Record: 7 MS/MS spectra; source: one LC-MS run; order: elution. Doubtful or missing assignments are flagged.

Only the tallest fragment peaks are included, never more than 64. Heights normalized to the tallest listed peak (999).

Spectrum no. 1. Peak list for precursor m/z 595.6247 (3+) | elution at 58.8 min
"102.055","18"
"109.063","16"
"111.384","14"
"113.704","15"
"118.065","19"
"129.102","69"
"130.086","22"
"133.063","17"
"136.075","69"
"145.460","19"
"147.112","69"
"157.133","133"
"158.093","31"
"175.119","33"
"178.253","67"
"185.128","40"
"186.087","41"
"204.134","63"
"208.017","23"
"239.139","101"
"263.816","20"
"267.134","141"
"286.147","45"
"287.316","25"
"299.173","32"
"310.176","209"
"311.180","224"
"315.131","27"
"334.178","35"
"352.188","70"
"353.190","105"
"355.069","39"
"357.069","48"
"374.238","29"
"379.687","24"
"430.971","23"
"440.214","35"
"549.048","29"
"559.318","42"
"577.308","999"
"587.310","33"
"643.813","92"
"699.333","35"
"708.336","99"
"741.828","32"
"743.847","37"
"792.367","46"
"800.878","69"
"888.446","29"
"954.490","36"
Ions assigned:
* 102.055 = immonium E
* 129.102 = y1-H2O
* 130.086 = y1-NH3
* 147.112 = y1
* 157.133 = a2
* 185.128 = b2
* 204.134 = y2
* 299.173 = b3
* 315.131 = int(NAE)
* 374.238 = y4
* 643.813 = y13 2+
* 699.333 = y14-H2O 2+
* 708.336 = y14 2+
* 743.847 = y15 2+
* 792.367 = y16-NH3 2+
* 800.878 = y16 2+
* 954.490 = y10
Putative peptide: ALNAEGTC[+71.0371]TGEHGVGIGK - highly likely, 90%

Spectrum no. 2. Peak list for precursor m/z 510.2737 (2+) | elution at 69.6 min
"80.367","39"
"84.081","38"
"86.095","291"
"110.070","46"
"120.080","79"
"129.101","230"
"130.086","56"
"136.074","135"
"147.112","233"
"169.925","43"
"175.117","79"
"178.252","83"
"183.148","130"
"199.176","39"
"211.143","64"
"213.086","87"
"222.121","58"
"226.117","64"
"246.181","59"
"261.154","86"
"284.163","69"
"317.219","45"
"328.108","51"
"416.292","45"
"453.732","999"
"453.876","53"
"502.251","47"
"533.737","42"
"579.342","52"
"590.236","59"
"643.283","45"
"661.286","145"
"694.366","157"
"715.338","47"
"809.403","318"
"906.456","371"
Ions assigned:
* 84.081 = immonium K-NH3
* 86.095 = immonium L/I
* 129.101 = y1-H2O
* 130.086 = y1-NH3
* 136.074 = immonium Y
* 147.112 = y1
* 183.148 = a2
* 211.143 = b2
* 213.086 = int(PD)
* 246.181 = y2
* 317.219 = y3
* 416.292 = y4
* 453.732 = y8 2+
* 579.342 = y5
* 661.286 = int(PDDYVA)
* 694.366 = y6
* 809.403 = y7
* 906.456 = y8
Putative peptide: LPDDYVAVK - almost certain, 99%

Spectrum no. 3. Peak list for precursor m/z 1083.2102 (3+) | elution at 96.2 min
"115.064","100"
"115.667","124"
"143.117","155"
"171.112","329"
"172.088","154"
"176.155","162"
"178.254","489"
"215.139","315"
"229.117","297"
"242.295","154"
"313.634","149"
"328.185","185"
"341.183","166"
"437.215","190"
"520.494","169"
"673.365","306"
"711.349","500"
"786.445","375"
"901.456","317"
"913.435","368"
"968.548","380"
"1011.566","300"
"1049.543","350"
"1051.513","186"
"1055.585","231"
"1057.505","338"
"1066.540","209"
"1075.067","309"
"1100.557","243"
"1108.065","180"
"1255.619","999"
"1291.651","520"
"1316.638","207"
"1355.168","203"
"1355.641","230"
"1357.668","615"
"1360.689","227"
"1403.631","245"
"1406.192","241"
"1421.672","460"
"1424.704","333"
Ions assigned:
* 143.117 = a2
* 171.112 = b2
* 328.185 = y5-H2O 2+
* 673.365 = y5
* 711.349 = y11 2+
* 786.445 = y6
* 901.456 = y7
* 1100.557 = b22 2+
* 1357.668 = y11-CH4SO
* 1421.672 = y11
Putative peptide: GLLTSGAQSLVSKPVSEGDPEM[+15.9949]FDILQQER - about even, 60% / something unlisted - about even, 40%

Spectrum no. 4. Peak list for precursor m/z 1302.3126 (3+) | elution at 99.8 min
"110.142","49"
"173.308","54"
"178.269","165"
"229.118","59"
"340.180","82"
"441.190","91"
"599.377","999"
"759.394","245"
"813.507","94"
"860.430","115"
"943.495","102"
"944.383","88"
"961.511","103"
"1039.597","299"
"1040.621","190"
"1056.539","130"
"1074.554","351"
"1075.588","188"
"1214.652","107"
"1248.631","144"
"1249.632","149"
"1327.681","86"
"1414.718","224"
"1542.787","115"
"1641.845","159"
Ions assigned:
* 229.118 = int(VE)
* 599.377 = y5
* 759.394 = b7
* 813.507 = y7
* 860.430 = b8
* 1039.597 = y9
* 1056.539 = b10-H2O
* 1074.554 = b10
* 1248.631 = b11
* 1249.632 = b11 isotope
* 1327.681 = y11
* 1414.718 = y12
* 1542.787 = y13
* 1641.845 = y14
Putative peptide: KSDSVEITTIC[+71.0371]PDVENSQFVVQSNC[+71.0371]PETIPEILK - highly likely, 90%

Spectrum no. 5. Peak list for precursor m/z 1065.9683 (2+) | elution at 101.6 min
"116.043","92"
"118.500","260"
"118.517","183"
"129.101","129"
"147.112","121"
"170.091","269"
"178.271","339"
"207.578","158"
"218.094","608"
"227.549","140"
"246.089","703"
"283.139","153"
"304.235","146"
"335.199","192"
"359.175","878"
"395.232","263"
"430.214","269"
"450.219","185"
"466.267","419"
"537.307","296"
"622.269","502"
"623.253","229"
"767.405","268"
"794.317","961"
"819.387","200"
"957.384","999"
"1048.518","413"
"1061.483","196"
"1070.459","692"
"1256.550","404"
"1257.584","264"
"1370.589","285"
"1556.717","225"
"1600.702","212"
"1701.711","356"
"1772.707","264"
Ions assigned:
* 129.101 = y1-H2O
* 147.112 = y1
* 218.094 = a2
* 246.089 = b2
* 335.199 = y3
* 359.175 = b3
* 430.214 = b4
* 450.219 = y4
* 622.269 = y6
* 794.317 = y8
* 957.384 = y9
* 1061.483 = b9
* 1070.459 = y10
* 1256.550 = y11
* 1370.589 = y12
* 1600.702 = y14
* 1701.711 = y15
Putative peptide: NMLATTENWLYGDGDDSTK - almost certain, 99%

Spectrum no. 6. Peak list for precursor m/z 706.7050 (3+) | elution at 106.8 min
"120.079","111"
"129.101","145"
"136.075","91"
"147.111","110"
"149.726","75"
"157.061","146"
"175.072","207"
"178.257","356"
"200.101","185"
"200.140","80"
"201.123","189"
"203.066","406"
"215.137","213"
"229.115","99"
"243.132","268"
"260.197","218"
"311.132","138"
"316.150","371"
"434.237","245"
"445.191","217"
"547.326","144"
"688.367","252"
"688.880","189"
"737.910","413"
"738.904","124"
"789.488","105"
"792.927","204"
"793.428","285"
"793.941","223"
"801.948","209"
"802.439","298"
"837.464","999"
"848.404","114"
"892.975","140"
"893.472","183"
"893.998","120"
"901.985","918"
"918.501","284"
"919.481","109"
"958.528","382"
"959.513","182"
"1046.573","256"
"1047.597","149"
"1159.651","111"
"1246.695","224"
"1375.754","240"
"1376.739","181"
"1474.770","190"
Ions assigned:
* 129.101 = y1-H2O
* 147.111 = y1
* 175.072 = a2
* 200.101 = int(AQ)
* 201.123 = int(SL)
* 203.066 = b2
* 215.137 = int(LE-CO)
* 243.132 = int(LE)
* 260.197 = y2
* 316.150 = b3
* 434.237 = y3
* 445.191 = b4
* 547.326 = y4
* 688.367 = y11 2+
* 737.910 = y12 2+
* 792.927 = y13-H2O 2+
* 793.428 = y13-NH3 2+
* 801.948 = y13 2+
* 837.464 = y14 2+
* 892.975 = y15-H2O 2+
* 893.472 = y15-NH3 2+
* 901.985 = y15 2+
* 918.501 = y7
* 958.528 = y16 2+
* 1046.573 = y8
* 1246.695 = y10
* 1375.754 = y11
Putative peptide: SDLEAQVESLKEELLC[+71.0371]LK - about even, 45% / SDLEAQVESLKEELIC[+71.0371]LK - about even, 45%

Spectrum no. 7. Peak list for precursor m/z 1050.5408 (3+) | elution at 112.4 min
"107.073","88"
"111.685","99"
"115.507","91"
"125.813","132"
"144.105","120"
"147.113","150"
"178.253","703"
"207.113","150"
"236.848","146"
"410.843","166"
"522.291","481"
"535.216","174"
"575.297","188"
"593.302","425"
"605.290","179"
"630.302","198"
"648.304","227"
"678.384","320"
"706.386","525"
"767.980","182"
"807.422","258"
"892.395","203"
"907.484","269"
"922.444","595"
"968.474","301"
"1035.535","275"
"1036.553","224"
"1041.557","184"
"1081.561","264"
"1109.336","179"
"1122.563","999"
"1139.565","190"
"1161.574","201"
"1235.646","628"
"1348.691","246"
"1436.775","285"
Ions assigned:
* 147.113 = y1
* 522.291 = y4
* 575.297 = b5-H2O
* 593.302 = b5
* 678.384 = y6
* 706.386 = b6
* 807.422 = y7
* 922.444 = y8
* 968.474 = b8
* 1035.535 = y9
* 1081.561 = b9
* 1122.563 = y10
* 1235.646 = y11
Putative peptide: EHNVLIFDLGGGTFDVSLLSIDEGVFEVK - highly likely, 90%

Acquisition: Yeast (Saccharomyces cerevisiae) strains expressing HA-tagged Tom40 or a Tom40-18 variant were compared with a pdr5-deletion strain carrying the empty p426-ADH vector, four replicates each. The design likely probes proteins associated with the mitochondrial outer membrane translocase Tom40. Conditions of this sample: organism: Saccharomyces cerevisiae. Cleaved with trypsin. The fragments were produced by HCD.